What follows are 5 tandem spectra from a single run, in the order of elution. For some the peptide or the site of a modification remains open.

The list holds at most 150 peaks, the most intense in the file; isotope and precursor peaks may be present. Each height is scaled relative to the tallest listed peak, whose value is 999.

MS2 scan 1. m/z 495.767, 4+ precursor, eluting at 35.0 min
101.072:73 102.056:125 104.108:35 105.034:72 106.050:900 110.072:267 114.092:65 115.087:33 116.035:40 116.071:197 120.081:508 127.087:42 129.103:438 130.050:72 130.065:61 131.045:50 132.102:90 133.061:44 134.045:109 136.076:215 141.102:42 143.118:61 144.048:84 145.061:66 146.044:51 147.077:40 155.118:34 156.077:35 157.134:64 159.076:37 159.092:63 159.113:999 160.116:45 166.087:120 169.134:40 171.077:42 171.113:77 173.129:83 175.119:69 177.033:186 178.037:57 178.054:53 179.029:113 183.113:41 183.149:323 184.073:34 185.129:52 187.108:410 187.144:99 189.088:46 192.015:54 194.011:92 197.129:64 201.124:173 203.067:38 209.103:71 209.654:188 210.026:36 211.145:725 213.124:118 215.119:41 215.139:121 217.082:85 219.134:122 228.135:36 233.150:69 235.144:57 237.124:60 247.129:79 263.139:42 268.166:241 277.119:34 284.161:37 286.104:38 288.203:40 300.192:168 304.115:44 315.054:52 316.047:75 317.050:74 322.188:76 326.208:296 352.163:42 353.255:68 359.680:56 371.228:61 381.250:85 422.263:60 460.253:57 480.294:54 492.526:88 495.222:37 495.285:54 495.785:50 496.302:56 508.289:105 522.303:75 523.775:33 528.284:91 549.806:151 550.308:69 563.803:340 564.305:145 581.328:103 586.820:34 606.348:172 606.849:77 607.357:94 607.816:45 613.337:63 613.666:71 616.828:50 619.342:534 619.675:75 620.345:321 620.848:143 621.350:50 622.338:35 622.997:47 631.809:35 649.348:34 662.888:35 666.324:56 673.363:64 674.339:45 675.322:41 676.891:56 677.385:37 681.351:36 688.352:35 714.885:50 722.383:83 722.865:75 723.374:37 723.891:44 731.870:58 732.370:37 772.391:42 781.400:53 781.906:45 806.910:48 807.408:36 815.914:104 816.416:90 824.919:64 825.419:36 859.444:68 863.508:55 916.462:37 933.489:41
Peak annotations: 106.050: y1 +S, 219.134: y2 +L, 187.108: b2 +SV, 300.192: b3 +I, 371.228: b4 +A, 508.289: b5 +H, 722.383: b7 +VD, 859.444: b8 +H, 916.462: b9 +G, 616.828: b12++ +KST, 673.363: b13++ +L, 723.891: b14++ +T, 781.400: b15++ +D, 824.919: b16++ +S, 201.124: y2-H2O, 607.816: b12-H2O++, 714.885: b14-H2O++, 772.391: b15-H2O++, 815.914: b16-H2O++, 159.113: a2, 480.294: a5, 286.104: int. TDS-H2O, 304.115: int. TDS, 322.188: int. IAH, 352.163: int. HVD, 110.072: immonium H, 160.116: a2 iso1, 781.906: b15++ iso1, 816.416: b16-H2O++ iso1, 825.419: b16++ iso1
Likeliest peptide: SVIAHVDHGKSTLTDSLLS, 99%
Formula: C85H142N24O30; Measured neutral mass: 1979.039 Da

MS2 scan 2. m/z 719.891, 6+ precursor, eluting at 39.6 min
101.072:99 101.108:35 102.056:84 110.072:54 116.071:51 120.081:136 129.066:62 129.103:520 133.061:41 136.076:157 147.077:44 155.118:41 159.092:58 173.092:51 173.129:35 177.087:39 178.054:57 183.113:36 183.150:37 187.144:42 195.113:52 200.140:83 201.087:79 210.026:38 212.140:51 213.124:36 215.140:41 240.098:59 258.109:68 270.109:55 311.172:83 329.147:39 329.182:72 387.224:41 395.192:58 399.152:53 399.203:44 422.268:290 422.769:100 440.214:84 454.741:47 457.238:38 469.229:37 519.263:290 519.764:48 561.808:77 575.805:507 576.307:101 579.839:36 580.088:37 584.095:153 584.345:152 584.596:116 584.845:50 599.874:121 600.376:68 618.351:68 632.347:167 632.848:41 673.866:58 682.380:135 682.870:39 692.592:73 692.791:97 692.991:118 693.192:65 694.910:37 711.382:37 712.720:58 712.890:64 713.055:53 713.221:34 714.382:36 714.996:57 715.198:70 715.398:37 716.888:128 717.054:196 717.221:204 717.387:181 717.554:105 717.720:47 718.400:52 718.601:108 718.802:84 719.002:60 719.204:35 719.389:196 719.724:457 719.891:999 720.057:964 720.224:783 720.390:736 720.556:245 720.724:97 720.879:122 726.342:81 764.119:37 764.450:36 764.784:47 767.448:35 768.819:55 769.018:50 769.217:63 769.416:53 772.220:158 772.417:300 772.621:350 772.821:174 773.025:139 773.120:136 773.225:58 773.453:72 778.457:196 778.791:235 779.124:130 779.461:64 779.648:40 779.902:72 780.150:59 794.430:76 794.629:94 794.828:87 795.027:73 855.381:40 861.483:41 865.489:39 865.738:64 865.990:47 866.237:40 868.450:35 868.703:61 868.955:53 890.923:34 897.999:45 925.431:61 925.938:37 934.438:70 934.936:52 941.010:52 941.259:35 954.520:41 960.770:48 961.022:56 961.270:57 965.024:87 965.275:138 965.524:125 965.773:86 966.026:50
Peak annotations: 422.268: y7++, 599.874: y10++ +LIE, 778.457: y20+++, 200.140: b2 +KA, 329.182: b3 +E, 457.238: b4 +Q, 726.342: b7 +PGD, 855.381: b8 +E, 890.923: b16++, 934.438: b17++ +S, 183.113: b2-NH3, 311.172: b3-H2O, 440.214: b4-NH3, 925.431: b17-H2O++, 101.108: a1, 716.888: precursor-NH3^6, 719.724: precursor^6, 101.072: immonium Q, 102.056: immonium E, 422.769: y7++ iso1, 600.376: y10++ iso1, 717.054: precursor-NH3^6 iso1, 717.221: precursor-NH3^6 iso2, 717.387: precursor-NH3^6 iso3, 719.891: precursor^6 iso1, 720.057: precursor^6 iso2, 720.224: precursor^6 iso3, 778.791: y20+++ iso1, 779.124: y20+++ iso2, 779.461: y20+++ iso3, 925.938: b17-H2O++ iso1, 934.936: b17++ iso1
Likeliest peptide: KAEQPGDEPLSRDDLESIPLTPTRRTPDLIEVRIRRGS as its M+1 isotope, 60%; alternatively another sequence or form, 40%
Measured neutral mass: 4313.302 Da (M+1 peak)

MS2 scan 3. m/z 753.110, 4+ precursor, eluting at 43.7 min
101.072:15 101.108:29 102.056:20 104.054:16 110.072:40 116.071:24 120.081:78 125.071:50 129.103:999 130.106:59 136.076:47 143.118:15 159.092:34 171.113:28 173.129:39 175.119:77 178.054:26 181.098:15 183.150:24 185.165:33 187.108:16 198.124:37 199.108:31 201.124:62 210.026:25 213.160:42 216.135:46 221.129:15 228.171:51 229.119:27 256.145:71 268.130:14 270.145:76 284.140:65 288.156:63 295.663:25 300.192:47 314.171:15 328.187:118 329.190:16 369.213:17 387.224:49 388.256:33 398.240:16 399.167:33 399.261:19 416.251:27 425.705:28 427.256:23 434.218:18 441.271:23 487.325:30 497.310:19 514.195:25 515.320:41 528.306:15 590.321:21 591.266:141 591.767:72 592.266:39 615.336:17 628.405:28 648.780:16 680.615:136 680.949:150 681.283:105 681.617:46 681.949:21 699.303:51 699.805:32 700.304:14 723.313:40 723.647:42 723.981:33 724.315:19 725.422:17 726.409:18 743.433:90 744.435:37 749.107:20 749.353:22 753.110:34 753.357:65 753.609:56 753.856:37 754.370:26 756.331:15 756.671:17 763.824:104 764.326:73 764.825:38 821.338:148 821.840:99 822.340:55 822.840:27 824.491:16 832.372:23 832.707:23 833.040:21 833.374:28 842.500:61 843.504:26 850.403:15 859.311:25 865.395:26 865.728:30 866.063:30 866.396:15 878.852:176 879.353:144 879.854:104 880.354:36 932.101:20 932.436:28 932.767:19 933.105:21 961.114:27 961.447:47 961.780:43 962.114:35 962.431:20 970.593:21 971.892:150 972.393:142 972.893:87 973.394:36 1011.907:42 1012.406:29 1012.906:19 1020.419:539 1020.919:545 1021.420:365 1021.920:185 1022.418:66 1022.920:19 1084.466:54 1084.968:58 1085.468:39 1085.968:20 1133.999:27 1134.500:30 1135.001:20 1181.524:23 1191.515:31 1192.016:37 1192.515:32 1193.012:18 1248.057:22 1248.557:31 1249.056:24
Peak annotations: 175.119: y1 +R, 434.218: y3 +C[+57.0215]V, 590.321: y4 +R, 295.663: y4++, 850.403: y6 +ME, 425.705: y6++, 284.140: y6+++, 1181.524: y9 +MAE, 591.266: y9++, 648.780: y10++ +D, 699.303: y11++ +T, 763.824: y12++ +E, 821.338: y13++ +D, 878.852: y14++ +D, 971.892: y15++ +W, 1020.419: y16++ +P, 680.615: y16+++, 1084.466: y17++ +K, 723.313: y17+++, 1133.999: y18++ +V, 756.331: y18+++, 1191.515: y19++ +D, 1248.057: y20++ +L, 832.372: y20+++, 865.395: y21+++ +V, 932.101: y23+++ +SI, 961.114: y24+++ +S, 216.135: b2 +KS, 416.251: b4 +SI, 515.320: b5 +V, 628.405: b6 +L, 743.433: b7 +D, 842.500: b8 +V, 970.593: b9 +K, 1011.907: y16-NH3++, 198.124: b2-H2O, 199.108: b2-NH3, 398.240: b4-H2O, 497.310: b5-H2O, 725.422: b7-H2O, 726.409: b7-NH3, 824.491: b8-H2O, 101.108: a1, 388.256: a4, 487.325: a5, 753.110: precursor++++, 173.129: int. SI-CO, 185.165: int. IV-CO, 201.124: int. SI, 213.160: int. IV, 228.171: int. VK, 229.119: int. LD, 270.145: int. SSI-H2O, 288.156: int. SSI, 300.192: int. SIV, 328.187: int. VLD, 387.224: int. SSIV, 399.167: int. PWD, 427.256: int. VLDV, 441.271: int. IVLD, 514.195: int. PWDD, 102.056: immonium E, 104.054: immonium M, 159.092: immonium W, 329.190: int. VLD iso1, 591.767: y9++ iso1, 592.266: y9++ iso2, 680.949: y16+++ iso1, 681.283: y16+++ iso2, 681.617: y16+++ iso3, 699.805: y11++ iso1, 700.304: y11++ iso2, 723.647: y17+++ iso1, 723.981: y17+++ iso2, 724.315: y17+++ iso3, 744.435: b7 iso1, 753.357: precursor++++ iso1, 753.609: precursor++++ iso2, 753.856: precursor++++ iso3, 756.671: y18+++ iso1, 764.326: y12++ iso1, 764.825: y12++ iso2, 821.840: y13++ iso1, 822.340: y13++ iso2, 822.840: y13++ iso3, 832.707: y20+++ iso1, 833.040: y20+++ iso2, 833.374: y20+++ iso3, 843.504: b8 iso1, 865.728: y21+++ iso1, 866.063: y21+++ iso2, 866.396: y21+++ iso3, 879.353: y14++ iso1, 879.854: y14++ iso2, 880.354: y14++ iso3, 932.436: y23+++ iso1, 932.767: y23+++ iso2, 933.105: y23+++ iso3, 961.447: y24+++ iso1, 961.780: y24+++ iso2, 962.114: y24+++ iso3, 972.393: y15++ iso1, 972.893: y15++ iso2, 973.394: y15++ iso3, 1012.406: y16-NH3++ iso1, 1012.906: y16-NH3++ iso2, 1020.919: y16++ iso1, 1021.420: y16++ iso2, 1021.920: y16++ iso3, 1084.968: y17++ iso1, 1085.468: y17++ iso2, 1085.968: y17++ iso3, 1134.500: y18++ iso1, 1135.001: y18++ iso2, 1192.016: y19++ iso1, 1192.515: y19++ iso2, 1193.012: y19++ iso3, 1248.557: y20++ iso1, 1249.056: y20++ iso2
Likeliest peptide: KSSIVLDVKPWDDETDMAEMERC[+57.0215]VR, 99%
Formula: C126H205N35O44S3; Measured neutral mass: 3008.411 Da

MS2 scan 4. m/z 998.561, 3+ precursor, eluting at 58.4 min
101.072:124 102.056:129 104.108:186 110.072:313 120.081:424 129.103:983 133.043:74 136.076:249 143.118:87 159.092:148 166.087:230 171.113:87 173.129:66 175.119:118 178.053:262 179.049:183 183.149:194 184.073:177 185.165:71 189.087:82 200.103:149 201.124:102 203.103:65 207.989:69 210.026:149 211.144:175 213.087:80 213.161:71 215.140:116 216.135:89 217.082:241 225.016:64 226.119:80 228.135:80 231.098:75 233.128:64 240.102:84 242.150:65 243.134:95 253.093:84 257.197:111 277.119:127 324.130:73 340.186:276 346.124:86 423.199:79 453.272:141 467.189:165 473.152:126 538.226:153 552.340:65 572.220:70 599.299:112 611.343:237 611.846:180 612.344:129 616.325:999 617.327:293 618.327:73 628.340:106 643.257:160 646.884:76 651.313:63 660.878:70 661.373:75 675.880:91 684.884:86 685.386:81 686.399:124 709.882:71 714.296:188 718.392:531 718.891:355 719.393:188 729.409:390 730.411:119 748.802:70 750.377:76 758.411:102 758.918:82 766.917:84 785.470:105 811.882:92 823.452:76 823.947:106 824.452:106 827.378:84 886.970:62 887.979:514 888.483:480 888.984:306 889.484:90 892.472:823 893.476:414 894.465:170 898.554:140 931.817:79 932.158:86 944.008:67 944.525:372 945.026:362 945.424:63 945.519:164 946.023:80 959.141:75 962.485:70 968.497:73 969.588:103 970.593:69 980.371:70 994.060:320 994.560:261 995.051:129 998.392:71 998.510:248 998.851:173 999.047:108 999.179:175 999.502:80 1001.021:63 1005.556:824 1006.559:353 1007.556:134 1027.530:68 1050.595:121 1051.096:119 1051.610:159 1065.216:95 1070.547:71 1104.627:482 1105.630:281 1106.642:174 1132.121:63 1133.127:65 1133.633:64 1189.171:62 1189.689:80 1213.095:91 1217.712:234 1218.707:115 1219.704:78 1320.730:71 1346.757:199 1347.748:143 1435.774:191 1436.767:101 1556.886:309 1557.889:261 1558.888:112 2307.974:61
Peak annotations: 175.119: y1 +R, 616.325: y5, 729.409: y6 +L, 892.472: y7 +Y, 1005.556: y8 +L, 1104.627: y9 +V, 1217.712: y10 +I, 1346.757: y11 +E, 1556.886: y13 +PI, 257.197: b2 +KK, 129.103: b2++, 686.399: b6, 785.470: b7 +V, 898.554: b8 +I, 969.588: b9 +A, 611.343: b11++ +HD, 660.878: b12++ +V, 1435.774: b13 +D, 718.392: b13++, 766.917: b14++ +P, 823.452: b15++ +I, 887.979: b16++ +E, 944.525: b17++ +I, 994.060: b18++ +V, 1050.595: b19++ +L, 1132.121: b20++ +Y, 599.299: y5-NH3, 709.882: b13-NH3++, 758.411: b14-NH3++, 183.149: int. PI-CO, 185.165: int. VI-CO, 200.103: int. AQ, 211.144: int. PI, 213.087: int. DP, 213.161: int. VI, 215.140: int. IE-CO, 243.134: int. IE, 253.093: int. HD, 324.130: int. AHD, 340.186: int. PIE, 423.199: int. AHDV, 453.272: int. PIEI, 467.189: int. HDVD, 552.340: int. PIEIV, 101.072: immonium Q, 102.056: immonium E, 110.072: immonium H, 133.043: immonium C(cam), 136.076: immonium Y, 611.846: b11++ iso1, 612.344: b11++ iso2, 617.327: y5 iso1, 618.327: y5 iso2, 718.891: b13++ iso1, 719.393: b13++ iso2, 730.411: y6 iso1, 758.918: b14-NH3++ iso1, 823.947: b15++ iso1, 824.452: b15++ iso2, 888.483: b16++ iso1, 888.984: b16++ iso2, 889.484: b16++ iso3, 893.476: y7 iso1, 945.026: b17++ iso1, 970.593: b9 iso1, 994.560: b18++ iso1, 1006.559: y8 iso1, 1007.556: y8 iso2, 1051.096: b19++ iso1, 1105.630: y9 iso1, 1106.642: y9 iso2, 1218.707: y10 iso1, 1219.704: y10 iso2, 1436.767: b13 iso1, 1557.889: y13 iso1, 1558.888: y13 iso2
Likeliest peptide: KKAQMVVIAHDVDPIEIVLYLPALC[+57.0215]R as its M+2 isotope, 99%
Formula: C136H227N35O36S2; Measured neutral mass: 2992.661 Da (M+2 peak)

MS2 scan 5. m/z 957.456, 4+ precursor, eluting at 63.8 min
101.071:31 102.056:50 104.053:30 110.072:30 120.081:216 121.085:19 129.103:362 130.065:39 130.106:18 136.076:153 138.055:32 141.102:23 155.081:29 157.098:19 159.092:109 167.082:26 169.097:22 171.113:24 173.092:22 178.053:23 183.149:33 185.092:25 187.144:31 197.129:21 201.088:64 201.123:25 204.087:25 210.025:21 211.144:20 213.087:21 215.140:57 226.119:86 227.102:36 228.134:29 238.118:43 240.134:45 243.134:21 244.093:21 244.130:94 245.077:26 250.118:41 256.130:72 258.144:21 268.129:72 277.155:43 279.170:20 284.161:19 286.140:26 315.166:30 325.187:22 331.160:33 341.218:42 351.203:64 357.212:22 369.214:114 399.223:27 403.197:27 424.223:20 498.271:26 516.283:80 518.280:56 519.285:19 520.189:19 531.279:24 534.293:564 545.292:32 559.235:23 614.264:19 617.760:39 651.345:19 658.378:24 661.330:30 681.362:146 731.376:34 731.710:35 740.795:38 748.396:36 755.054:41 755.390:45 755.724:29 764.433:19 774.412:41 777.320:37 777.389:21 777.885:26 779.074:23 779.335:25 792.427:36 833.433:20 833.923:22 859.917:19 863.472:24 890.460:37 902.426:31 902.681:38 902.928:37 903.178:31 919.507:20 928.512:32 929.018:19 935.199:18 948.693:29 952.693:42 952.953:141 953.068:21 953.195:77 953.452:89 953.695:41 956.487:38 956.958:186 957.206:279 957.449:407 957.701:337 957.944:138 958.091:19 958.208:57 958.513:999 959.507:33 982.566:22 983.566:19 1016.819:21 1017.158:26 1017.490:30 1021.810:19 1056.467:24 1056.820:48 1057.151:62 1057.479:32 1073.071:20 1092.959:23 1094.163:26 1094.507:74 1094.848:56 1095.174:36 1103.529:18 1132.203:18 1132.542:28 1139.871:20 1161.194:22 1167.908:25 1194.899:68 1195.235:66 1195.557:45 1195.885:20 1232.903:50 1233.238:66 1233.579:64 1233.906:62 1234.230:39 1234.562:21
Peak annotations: 520.189: y5, 777.320: y7 +EK, 617.760: y11++, 740.795: y13++ +MD, 1056.467: y27+++, 1094.163: y28+++ +I, 1232.903: y32+++, 244.130: b2 +KD, 331.160: b3 +S, 545.292: b5 +TL, 658.378: b6 +I, 928.512: b16++, 681.362: b17+++ +W, 1016.819: b26+++, 201.088: y2-H2O, 226.119: b2-H2O, 227.102: b2-NH3, 863.472: b15-NH3++, 919.507: b16-H2O++, 952.693: precursor-NH3++++, 315.166: int. KEG, 101.071: immonium Q, 102.056: immonium E, 104.053: immonium M, 159.092: immonium W, 929.018: b16++ iso1, 1017.158: b26+++ iso1, 1017.490: b26+++ iso2, 1094.507: y28+++ iso1, 1094.848: y28+++ iso2, 1095.174: y28+++ iso3, 1233.238: y32+++ iso1, 1233.579: y32+++ iso2, 1233.906: y32+++ iso3
Likeliest peptide: KDSTLIMQLLRDNLTLWTSDMDRGEDEKEGDEA as its M+2 isotope, 80%; alternatively KDSTLIMQLLRDN[+0.9840]LTLWTSDMDRGEDEKEGDEA as its M+1 isotope, 5%
Measured neutral mass: 3825.795 Da (M+2 peak)

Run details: The sample originates from Macrostomum lignano. Sample details: strain: DV1; material: tail tissue; extract: deglycosylated. Digestion enzyme: Lys-N. Run on Q Exactive, fragmented with HCD.